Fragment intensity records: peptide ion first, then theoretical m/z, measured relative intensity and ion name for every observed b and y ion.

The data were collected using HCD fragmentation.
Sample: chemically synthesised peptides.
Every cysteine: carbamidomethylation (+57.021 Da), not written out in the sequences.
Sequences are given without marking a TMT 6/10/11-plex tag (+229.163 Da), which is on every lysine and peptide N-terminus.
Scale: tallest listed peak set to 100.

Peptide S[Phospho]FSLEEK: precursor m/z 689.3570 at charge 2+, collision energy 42
376.2757 100 y1+
397.1686 28 b1+
505.3183 71 y2+
634.3609 51 y3+
747.4450 29 y4+
834.4770 26 y5+
873.3957 2 b5+
981.5454 14 y6+

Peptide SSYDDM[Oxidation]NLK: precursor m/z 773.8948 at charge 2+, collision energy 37
317.2022 38 b1+
376.2757 75 y1+
404.2343 28 b2+
489.3598 27 y2+
567.2976 17 b3+
603.4027 27 y3+
682.3245 76 b4+
750.4381 11 y4+
797.3515 100 b5+
865.4651 9 y5+
944.3869 3 b6+
980.4920 2 y6+
1058.4298 6 b7+
1143.5553 3 y7+
1171.5139 4 b8+
1230.5874 3 y8+

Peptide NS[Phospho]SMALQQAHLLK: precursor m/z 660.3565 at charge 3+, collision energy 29
344.2131 6 b1+
370.2550 53 y4++
376.2757 58 y1+
405.7736 13 y5++
469.8029 8 y6++
489.3598 100 y2+
511.2115 8 b2+
533.8322 5 y7++
590.3742 6 y8++
602.4438 67 y3+
625.8928 5 y9++
689.3128 37 b10++
691.4130 4 y10++
729.2840 9 b4+
734.9290 17 y11++
739.5027 43 y4+
745.8549 14 b11++
800.3211 27 b5+
810.5399 14 y5+
938.5984 4 y6+
1041.4637 11 b7+
1169.5223 4 b8+
1240.5594 12 b9+

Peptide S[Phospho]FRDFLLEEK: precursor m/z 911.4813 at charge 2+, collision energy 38
376.2757 100 y1+
505.3183 67 y2+
634.3609 34 y3+
639.8664 15 y8++
713.4006 40 y9++
747.4450 36 y4+
860.5291 24 y5+
1007.5975 46 y6+
1122.6244 20 y7+